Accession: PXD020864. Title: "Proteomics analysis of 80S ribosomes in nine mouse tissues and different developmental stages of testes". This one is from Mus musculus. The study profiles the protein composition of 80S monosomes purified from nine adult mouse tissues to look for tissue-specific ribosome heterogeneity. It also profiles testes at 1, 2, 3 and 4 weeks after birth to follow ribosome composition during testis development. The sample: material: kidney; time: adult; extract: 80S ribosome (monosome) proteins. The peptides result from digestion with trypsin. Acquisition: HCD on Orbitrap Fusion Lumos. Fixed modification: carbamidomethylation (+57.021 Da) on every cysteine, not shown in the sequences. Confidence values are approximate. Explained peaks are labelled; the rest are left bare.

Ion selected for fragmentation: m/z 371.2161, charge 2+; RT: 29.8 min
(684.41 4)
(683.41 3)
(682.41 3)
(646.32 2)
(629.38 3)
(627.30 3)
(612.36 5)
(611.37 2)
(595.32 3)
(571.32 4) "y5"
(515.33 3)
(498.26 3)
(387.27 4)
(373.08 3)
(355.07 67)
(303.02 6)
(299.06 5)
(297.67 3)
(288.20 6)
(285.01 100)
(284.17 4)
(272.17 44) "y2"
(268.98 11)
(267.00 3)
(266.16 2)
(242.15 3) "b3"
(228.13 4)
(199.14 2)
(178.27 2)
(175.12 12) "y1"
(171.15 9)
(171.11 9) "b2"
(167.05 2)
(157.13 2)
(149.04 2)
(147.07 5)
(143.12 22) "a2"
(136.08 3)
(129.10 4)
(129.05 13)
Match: GLALDPR
Assignment confidence: 95%
Other contenders: n/a
Precursor mass error: -0.6 ppm | Matched intensity: 24% | Backbone bonds with an ion: 4 of 6 | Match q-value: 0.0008 | Stretches of unproven order: G1-L2, L4-D5